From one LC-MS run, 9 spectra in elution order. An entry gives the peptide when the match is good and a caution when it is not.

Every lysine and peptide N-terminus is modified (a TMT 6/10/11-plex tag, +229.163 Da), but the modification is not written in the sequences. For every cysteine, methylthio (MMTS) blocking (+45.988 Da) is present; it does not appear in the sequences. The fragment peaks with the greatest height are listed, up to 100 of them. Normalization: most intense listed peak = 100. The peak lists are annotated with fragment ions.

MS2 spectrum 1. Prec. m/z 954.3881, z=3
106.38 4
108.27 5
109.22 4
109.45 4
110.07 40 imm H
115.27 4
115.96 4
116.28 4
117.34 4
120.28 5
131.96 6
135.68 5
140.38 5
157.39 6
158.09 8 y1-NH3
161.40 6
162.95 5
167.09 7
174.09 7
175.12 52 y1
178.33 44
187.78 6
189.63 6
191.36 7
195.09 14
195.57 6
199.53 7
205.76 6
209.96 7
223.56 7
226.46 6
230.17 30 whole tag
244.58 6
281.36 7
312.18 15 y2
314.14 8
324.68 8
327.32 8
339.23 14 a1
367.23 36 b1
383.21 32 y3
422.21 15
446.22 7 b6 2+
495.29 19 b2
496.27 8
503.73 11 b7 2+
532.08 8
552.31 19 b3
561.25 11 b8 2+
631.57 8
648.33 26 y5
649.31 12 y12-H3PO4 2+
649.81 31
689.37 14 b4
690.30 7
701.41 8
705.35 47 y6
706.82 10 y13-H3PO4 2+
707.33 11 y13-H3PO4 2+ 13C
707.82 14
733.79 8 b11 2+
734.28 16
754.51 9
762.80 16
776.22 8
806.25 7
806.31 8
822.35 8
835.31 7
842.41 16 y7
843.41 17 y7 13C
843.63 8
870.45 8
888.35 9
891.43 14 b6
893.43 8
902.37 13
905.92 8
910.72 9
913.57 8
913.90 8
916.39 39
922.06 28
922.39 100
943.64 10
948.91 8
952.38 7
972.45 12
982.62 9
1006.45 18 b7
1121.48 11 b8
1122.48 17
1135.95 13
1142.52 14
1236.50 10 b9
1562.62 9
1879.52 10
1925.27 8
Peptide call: HQGHSDDDDDDGVS[+79.9663]TEHGHQAHR (prob. 0.60); alternatively HQGHSDDDDDDGVST[+79.9663]EHGHQAHR (prob. 0.40)
These differ only in where the modification sits.

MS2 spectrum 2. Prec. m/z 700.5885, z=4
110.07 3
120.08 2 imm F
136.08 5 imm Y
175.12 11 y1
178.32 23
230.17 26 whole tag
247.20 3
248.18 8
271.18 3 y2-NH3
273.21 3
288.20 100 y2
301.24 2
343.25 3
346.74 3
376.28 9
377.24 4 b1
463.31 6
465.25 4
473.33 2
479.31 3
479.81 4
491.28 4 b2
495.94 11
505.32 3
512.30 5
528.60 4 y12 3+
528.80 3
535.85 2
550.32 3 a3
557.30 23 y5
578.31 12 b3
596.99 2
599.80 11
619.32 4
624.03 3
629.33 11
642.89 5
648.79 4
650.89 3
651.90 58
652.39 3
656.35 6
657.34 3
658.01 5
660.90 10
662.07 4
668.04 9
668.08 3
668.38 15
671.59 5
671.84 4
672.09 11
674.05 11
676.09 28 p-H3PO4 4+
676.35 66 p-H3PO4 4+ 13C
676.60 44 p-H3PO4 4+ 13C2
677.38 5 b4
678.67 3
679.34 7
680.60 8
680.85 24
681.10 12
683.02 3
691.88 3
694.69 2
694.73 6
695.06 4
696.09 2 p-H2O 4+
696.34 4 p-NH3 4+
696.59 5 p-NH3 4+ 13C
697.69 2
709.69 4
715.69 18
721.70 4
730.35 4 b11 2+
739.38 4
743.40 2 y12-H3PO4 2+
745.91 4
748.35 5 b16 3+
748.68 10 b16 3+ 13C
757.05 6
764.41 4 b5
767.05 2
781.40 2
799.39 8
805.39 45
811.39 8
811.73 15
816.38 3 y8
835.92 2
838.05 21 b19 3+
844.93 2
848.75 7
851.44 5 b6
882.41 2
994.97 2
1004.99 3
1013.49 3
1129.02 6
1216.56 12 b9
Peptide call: FNSVSSYSDSRKS[+79.9663]SGDGPDLR (prob. 0.60); alternatively FNSVSSYSDS[+79.9663]RKSSGDGPDLR (prob. 0.20); alternatively FNSVSSYSDSRKSS[+79.9663]GDGPDLR (prob. 0.10); alternatively FNSVSSY[+79.9663]SDSRKSSGDGPDLR (prob. 0.05)
These differ only in where the modification sits.

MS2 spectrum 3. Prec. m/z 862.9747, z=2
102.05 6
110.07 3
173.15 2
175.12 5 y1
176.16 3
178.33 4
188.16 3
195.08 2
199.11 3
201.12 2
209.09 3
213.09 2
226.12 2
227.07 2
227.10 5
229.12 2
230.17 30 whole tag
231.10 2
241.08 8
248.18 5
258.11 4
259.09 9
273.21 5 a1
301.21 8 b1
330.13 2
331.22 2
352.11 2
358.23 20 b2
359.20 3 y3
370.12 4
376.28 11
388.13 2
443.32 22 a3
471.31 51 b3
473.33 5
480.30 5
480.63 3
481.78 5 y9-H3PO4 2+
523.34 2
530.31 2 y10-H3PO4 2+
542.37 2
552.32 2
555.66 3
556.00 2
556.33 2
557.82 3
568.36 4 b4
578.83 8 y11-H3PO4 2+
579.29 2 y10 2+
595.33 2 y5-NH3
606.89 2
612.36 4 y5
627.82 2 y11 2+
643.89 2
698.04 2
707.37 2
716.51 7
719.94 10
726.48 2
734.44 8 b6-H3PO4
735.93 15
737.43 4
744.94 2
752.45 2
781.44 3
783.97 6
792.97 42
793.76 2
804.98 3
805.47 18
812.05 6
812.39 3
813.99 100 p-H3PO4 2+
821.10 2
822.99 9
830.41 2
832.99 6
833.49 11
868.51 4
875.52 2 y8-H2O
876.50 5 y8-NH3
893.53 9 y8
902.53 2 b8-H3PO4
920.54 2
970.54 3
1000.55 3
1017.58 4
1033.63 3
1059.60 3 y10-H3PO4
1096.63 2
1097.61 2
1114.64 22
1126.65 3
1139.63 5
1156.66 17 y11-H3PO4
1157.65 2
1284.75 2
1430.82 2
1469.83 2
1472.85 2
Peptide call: AGLPPS[+79.9663]PALPRPSR (prob. 0.98)
Modifications: phosphorylation on S6 | Formula: C71[13C]4H127N21[15N]O22P | Theoretical neutral mass: 1723.9337 Da | Backbone bonds with an ion: 8 of 13 | Order not fixed by the main ion series: P5-S6, P7-L9, P10-R11, P12-S13

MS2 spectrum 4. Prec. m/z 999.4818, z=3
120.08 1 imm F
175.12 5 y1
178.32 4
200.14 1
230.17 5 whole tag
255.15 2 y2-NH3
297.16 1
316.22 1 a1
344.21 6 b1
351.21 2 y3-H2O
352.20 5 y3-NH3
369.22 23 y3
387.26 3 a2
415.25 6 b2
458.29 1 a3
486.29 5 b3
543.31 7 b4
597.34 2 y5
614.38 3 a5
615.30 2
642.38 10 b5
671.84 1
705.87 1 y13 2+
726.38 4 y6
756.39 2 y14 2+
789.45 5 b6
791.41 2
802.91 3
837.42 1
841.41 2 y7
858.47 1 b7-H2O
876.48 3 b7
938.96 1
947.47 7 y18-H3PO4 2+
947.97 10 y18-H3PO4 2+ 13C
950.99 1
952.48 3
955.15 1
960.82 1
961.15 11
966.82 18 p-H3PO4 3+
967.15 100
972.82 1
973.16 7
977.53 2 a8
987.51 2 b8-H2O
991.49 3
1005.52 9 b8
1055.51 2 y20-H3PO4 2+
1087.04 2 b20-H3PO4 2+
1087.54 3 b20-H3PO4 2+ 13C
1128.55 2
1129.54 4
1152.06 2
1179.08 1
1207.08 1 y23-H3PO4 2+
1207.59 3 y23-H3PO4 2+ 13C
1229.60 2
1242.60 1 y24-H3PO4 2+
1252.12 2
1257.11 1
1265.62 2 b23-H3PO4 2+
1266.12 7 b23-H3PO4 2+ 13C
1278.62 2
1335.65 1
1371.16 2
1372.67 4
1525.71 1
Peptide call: NAAGVFSEPS[+79.9663]ESTGAITARDEVEPPR (prob. 0.55); alternatively NAAGVFSEPSES[+79.9663]TGAITARDEVEPPR (prob. 0.40)
These differ only in where the modification sits.

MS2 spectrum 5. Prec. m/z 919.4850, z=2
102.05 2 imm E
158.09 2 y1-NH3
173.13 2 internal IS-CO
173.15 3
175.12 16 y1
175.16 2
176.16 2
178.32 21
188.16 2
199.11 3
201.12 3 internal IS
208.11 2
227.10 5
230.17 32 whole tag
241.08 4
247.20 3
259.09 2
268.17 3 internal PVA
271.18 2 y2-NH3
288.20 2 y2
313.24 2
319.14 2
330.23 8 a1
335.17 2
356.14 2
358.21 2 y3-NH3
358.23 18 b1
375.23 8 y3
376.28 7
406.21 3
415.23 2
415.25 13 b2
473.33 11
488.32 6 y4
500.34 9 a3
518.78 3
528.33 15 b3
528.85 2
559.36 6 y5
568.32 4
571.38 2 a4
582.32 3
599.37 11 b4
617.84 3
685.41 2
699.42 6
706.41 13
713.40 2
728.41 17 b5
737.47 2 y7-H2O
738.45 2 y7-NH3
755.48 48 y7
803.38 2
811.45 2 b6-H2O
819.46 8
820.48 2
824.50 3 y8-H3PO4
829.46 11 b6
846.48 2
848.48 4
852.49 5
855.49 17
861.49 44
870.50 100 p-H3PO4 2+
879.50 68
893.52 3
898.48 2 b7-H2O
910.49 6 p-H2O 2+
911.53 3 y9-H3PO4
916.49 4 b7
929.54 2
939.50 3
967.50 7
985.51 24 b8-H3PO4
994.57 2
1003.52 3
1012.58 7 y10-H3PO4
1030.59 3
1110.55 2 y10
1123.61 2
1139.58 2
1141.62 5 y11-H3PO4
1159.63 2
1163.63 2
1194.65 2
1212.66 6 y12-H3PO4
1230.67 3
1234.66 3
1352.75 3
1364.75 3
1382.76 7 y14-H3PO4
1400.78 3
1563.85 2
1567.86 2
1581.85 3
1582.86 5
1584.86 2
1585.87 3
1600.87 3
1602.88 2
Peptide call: QGLAETSS[+79.9663]PVAISLR (prob. 0.99)
Modifications: phosphorylation on S8 | Formula: C73[13C]4H134N20[15N]O28P | Theoretical neutral mass: 1836.9549 Da | Backbone bonds with an ion: 13 of 14 | Order not fixed by the main ion series: P9-V10

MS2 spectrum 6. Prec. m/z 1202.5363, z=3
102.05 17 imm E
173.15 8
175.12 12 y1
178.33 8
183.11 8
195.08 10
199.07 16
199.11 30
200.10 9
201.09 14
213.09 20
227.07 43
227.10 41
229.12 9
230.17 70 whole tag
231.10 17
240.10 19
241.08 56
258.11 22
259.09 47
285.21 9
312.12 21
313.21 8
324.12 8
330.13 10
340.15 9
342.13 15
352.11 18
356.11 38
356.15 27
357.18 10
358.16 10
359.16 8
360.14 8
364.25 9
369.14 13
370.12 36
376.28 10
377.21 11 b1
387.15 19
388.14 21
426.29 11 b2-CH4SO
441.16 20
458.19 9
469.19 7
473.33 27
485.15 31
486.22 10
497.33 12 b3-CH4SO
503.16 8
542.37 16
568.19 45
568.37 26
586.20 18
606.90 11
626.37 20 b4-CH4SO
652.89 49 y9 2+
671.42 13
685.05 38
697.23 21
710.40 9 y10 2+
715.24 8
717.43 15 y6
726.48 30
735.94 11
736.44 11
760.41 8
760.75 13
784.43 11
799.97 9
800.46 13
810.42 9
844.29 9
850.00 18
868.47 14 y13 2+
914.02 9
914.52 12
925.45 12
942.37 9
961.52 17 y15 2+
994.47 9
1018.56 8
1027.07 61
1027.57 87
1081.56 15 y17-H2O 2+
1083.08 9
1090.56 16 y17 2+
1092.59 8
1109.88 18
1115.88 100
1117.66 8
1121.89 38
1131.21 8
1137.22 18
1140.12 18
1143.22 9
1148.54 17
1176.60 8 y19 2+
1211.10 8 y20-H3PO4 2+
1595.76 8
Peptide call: M[+15.9949]LAES[+79.9663]DDS[+79.9663]GDEESVSQTDKTELQSTLR (prob. 0.90)
Modifications: oxidation on M1, phosphorylation on S5 and phosphorylation on S8 | Formula: C134[13C]8H237N35[15N]2O65P2S | Theoretical neutral mass: 3604.5782 Da | Backbone bonds with an ion: 9 of 26 | Order not fixed by the main ion series: L2-S8, G9-D10, S13-V14, S15-T17, K19-E21, L22-L26

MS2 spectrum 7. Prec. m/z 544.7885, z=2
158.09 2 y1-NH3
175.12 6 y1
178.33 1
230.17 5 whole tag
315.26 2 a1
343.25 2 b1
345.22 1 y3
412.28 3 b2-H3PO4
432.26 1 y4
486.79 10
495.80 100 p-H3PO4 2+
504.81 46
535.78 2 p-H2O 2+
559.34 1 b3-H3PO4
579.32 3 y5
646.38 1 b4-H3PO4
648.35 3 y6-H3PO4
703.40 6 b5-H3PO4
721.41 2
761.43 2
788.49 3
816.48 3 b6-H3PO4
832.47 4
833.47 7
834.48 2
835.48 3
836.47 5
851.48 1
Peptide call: LS[+79.9663]FSGLR (prob. 0.99)
Modifications: phosphorylation on S2 | Formula: C43[13C]4H79N11[15N]O15P | Theoretical neutral mass: 1087.5630 Da | Backbone bonds with an ion: 5 of 6 | Order not fixed by the main ion series: G5-L6

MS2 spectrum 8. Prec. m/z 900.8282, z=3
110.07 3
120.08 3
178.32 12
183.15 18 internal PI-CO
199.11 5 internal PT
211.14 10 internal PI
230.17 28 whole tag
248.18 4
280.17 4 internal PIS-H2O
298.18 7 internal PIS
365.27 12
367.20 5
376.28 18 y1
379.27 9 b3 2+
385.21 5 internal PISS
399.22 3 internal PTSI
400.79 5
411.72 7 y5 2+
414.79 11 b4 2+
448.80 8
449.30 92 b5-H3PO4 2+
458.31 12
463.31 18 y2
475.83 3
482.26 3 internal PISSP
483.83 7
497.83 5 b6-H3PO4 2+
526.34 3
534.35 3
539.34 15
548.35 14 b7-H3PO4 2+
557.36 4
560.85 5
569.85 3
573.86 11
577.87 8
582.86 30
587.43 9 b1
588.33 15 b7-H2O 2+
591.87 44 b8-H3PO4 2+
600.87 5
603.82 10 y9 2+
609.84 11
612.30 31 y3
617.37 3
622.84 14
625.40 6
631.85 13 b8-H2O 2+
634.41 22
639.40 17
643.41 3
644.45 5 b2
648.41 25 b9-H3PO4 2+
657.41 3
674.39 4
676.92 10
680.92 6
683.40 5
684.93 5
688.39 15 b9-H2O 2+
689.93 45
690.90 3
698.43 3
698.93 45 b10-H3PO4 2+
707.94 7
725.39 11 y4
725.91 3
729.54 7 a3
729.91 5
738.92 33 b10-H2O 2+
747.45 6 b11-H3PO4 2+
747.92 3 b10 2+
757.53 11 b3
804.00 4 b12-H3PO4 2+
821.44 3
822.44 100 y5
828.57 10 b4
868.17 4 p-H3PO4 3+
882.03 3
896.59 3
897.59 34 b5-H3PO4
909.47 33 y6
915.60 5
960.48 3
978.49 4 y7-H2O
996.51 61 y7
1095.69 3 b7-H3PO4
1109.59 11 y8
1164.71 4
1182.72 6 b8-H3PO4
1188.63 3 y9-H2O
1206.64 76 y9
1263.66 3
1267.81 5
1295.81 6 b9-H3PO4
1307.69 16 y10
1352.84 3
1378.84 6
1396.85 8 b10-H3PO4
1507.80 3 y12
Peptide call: KGLAS[+79.9663]PTSITPISSPLCSK (prob. 0.90); alternatively KGLASPT[+79.9663]SITPISSPLCSK (prob. 0.10)
These differ only in where the modification sits.
Modifications: phosphorylation on S5 | Formula: C107[13C]12H206N24[15N]3O36PS2 | Theoretical neutral mass: 2699.4611 Da | Backbone bonds with an ion: 15 of 18 | Order not fixed by the main ion series: S5-T7, S8-I9

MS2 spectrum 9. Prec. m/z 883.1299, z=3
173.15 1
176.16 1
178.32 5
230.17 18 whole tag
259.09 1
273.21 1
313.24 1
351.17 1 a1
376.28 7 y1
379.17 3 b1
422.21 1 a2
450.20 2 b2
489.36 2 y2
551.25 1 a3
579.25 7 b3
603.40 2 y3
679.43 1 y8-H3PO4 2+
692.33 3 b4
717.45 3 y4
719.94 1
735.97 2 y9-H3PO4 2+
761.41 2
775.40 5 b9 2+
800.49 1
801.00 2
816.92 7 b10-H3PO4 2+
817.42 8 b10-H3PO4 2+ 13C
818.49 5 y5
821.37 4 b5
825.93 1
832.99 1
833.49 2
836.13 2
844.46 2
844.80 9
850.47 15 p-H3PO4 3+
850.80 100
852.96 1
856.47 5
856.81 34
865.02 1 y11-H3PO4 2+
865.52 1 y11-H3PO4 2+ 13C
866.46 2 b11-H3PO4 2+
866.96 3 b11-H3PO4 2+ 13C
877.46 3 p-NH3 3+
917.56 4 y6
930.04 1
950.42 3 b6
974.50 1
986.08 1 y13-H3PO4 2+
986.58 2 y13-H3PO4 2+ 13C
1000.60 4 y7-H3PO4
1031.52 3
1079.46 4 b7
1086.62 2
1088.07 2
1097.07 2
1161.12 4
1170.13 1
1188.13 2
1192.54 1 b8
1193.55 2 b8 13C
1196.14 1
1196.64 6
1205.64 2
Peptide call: CAELEEELKT[+79.9663]VTNNLK (prob. 0.99)
Modifications: phosphorylation on T10 | Formula: C102[13C]12H195N23[15N]3O38PS2 | Theoretical neutral mass: 2646.3618 Da | Backbone bonds with an ion: 15 of 15 | Order not fixed by the main ion series: none

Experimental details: The biological source of the sample is Mus musculus. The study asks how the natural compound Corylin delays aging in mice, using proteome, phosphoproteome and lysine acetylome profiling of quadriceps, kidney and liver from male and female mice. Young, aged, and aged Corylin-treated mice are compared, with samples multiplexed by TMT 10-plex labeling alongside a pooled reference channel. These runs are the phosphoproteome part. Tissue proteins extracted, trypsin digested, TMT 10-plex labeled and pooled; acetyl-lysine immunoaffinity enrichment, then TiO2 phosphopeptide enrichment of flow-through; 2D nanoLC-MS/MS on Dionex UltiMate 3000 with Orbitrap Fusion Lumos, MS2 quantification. Experimental condition: strain: C57BL/6J; material: quadriceps muscle; extract: TiO2 phosphopeptide enrichment (acetyl-lysine flow-through); sex: male; mixed groups: young, aged, aged + Corylin, pooled reference. Proteins were subjected to digestion with trypsin. Analysis was carried out on Orbitrap Fusion Lumos.